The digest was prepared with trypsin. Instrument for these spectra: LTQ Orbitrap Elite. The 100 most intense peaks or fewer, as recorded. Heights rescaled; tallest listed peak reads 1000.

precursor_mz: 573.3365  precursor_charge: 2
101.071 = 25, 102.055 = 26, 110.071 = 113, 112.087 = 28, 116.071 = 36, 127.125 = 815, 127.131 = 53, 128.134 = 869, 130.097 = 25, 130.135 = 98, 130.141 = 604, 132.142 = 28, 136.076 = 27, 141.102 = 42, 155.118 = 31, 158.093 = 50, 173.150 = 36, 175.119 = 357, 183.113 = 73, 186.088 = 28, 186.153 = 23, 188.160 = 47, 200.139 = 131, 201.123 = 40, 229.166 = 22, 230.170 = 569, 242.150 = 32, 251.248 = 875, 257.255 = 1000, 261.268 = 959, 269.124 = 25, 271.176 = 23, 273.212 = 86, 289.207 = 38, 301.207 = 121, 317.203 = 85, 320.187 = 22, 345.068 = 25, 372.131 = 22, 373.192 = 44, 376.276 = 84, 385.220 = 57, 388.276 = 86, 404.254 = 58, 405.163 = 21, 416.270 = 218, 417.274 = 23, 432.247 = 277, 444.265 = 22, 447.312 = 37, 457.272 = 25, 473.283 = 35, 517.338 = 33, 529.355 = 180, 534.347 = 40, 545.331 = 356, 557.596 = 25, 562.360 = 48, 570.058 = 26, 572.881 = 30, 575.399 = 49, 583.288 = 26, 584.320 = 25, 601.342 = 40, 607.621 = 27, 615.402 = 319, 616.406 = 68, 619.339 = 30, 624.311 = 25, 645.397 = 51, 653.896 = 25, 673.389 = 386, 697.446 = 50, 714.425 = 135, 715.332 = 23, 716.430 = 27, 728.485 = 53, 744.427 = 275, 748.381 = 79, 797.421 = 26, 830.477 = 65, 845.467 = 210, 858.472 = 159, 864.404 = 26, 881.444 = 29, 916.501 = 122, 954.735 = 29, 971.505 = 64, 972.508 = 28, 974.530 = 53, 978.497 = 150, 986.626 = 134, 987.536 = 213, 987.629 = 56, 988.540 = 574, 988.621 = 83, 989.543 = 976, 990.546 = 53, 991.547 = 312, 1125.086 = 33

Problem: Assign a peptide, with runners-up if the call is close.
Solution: [+229.1629]-AMLQANIR
Conf.: 99%

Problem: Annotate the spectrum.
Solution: 101.071: Imm-Q, 112.087: Imm-R-NH3, 127.125: reporter, 127.131: reporter, 128.134: reporter, 130.135: reporter, 130.141: reporter, 158.093: y1-NH3, 175.119: y1, 230.170: tag ion, 271.176: y2-NH3, 273.212: a1, 301.207: b1, 373.192: int(MLQ), 385.220: y3-NH3, 404.254: a2, 432.247: b2, 473.283: y4, 517.338: a3, 545.331: b3, 584.320: y5-NH3, 601.342: y5, 645.397: a4, 673.389: b4, 714.425: y6, 716.430: a5, 744.427: b5, 830.477: a6, 845.467: y7, 858.472: b6
Probable co-eluting peptide: [+229.1629]-SVLPAAK[+229.1629] (2+, m/z 572.38): 376.276: y1, 416.270: b2, 447.312: y2, 529.355: b3, 615.402: y4, 697.446: b5, 728.485: y5